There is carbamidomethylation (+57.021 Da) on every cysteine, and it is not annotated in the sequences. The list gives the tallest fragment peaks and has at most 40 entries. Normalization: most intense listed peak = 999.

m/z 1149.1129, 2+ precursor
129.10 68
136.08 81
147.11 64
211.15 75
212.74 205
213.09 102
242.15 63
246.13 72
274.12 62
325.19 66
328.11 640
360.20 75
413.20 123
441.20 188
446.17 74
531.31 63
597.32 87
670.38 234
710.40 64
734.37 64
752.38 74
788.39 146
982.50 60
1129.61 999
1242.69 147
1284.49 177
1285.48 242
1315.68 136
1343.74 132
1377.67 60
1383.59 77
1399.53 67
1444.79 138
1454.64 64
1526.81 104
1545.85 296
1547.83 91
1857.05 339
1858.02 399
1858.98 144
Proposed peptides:
* DPDIPTITTTIPAFNNIIGQR (90%)
Mods: none; Molecular formula: C102H165N27O33; Calculated mass: 2296.2063 Da; Precursor mass error: +2.1 ppm; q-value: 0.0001; Protein: Meprin A subunit (mep1a.2, B3DKP9); Protein positions: 217-237; Species: Danio rerio
What each peak is: [(360.20, "y3"), (1129.61, "y10"), (1242.69, "y11"), (1343.74, "y12"), (1444.79, "y13"), (1545.85, "y14"), (213.09, "b2"), (328.11, "b3"), (441.20, "b4"), (752.38, "b7"), (734.37, "b7-18"), (211.15, "internal IP")]

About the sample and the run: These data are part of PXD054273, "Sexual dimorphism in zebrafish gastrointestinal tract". The sample under study is from Danio rerio. Experimental condition: material: gastrointestinal tract. enzyme=trypsin. Recorded with HCD fragmentation (instrument: Q Exactive HF).